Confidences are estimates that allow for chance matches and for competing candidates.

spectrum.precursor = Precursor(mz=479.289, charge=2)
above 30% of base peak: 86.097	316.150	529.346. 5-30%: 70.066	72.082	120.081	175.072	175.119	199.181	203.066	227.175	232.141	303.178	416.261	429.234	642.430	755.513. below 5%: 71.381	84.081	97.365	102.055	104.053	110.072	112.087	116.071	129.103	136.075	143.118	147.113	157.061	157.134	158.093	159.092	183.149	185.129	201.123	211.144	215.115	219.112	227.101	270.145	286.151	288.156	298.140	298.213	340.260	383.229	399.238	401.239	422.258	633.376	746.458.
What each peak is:
  175.119 y1+ +R
  232.141 y2+ +G
  303.178 y3+ +A
  416.261 y4+ +L
  529.346 y5+ +I
  642.430 y6+ +I
  755.513 y7+ +L
  203.066 b2+ +SD
  316.150 b3+ +L
  429.234 b4+ +I
  158.093 y1-NH3+
  215.115 y2-NH3+
  286.151 y3-NH3+
  399.238 y4-NH3+
  298.140 b3-H2O+
  175.072 a2+
  288.156 a3+
  401.239 a4+
  157.134 internal LA-CO
  185.129 internal LA
  199.181 internal LI-CO
  227.175 internal LI
  298.213 internal ILA
  340.260 internal LII
  86.097 imm(L/I)
  112.087 imm(R-NH3)
Ranked matches:
1. SDLIILAGR (prob. 90%)
Backbone bonds with an ion: 7 of 8

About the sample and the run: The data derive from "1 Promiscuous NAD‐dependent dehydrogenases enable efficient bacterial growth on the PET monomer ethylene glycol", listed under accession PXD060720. The sample analysed here came from Paracoccus denitrificans SD1. Sample conditions: material: cells. Peptides were produced with trypsin as the protease. Run on Orbitrap Exploris 480, fragmented with HCD.